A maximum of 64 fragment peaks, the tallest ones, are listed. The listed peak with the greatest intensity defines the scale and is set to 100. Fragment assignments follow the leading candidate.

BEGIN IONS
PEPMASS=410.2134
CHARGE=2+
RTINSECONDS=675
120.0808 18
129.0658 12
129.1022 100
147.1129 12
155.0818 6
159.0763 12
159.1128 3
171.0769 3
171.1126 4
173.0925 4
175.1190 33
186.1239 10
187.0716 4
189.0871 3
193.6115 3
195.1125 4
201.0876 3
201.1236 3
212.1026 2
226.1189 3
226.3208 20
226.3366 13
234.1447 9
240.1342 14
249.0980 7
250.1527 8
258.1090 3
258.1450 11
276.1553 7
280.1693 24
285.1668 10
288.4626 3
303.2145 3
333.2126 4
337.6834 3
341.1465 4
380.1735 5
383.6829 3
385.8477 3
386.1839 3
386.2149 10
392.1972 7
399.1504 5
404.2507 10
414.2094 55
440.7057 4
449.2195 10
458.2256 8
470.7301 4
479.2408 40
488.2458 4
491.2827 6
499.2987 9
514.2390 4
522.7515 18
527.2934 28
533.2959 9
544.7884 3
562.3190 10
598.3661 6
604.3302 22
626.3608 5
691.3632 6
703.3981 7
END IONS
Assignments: 147.11 (y1), 234.14 (y2), 333.21 (y3), 404.25 (y4), 491.28 (y5), 562.32 (y6), 691.36 (y7), 129.07 (b2), 258.11 (b3), 129.10 (y1-H2O)
Best hit: GAEASAVSK [90%]
Modifications: none
Molecular formula: C33H58N10O14
Calculated mass: 818.4134 Da
Mass error: -1.4 ppm
Bond coverage: 7 of 8
Protein match: MARCKS-related protein (Marcksl1, Q9EPH2)
Species: Rattus norvegicus
Precursor neutral mass: 818.412 Da
Residues whose order the peaks leave open: G1-A2
Apparently also in the isolation window: RQEIVAEKEK, charge 3, m/z 410.57; its peaks: 276.16 (y2), 285.17 (b2), 414.21 (b3), 527.29 (b4), 533.30 (y4), 604.33 (y5), 626.36 (b5), 703.40 (y6)

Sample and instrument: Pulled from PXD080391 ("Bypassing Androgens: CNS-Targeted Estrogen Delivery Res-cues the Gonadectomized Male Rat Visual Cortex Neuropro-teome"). Taxon: Rattus norvegicus. Conditions of this sample: strain: Brown Norway; material: visual cortex; treatment: orchiectomy. The peptides come from proteins digested with trypsin. Data were collected on Orbitrap Exploris 480.